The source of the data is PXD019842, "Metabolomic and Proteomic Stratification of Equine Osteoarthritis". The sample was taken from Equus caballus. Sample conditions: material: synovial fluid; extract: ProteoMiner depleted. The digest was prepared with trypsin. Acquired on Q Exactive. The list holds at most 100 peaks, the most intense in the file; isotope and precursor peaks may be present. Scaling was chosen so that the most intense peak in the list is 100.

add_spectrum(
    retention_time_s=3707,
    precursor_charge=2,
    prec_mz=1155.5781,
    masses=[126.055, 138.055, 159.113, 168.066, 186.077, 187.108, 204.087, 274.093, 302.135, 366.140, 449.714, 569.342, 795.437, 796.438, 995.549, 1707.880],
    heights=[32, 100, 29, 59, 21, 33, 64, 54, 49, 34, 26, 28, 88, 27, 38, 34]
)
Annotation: 569.342 (y5); 795.437 (y7 +PE); 995.549 (y9 +SI); 1707.880 (y16); 187.108 (b2 +SV); 302.135 (b3 +D); 159.113 (a2); 796.438 (y7 isotope)
Sequence: SVDVSDPDNSLSVSIPEPSPLR
Confidence: highly likely
PTMs: none
Elemental formula: C98H160N26O38
Calculated monoisotopic mass: 2309.1387 Da
Precursor mass error: +1.3 ppm
Matched intensity: 45%
Backbone bonds with an ion: 6 of 21
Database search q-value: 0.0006
Species: Equus caballus
Cleavage: one end was not made by the enzyme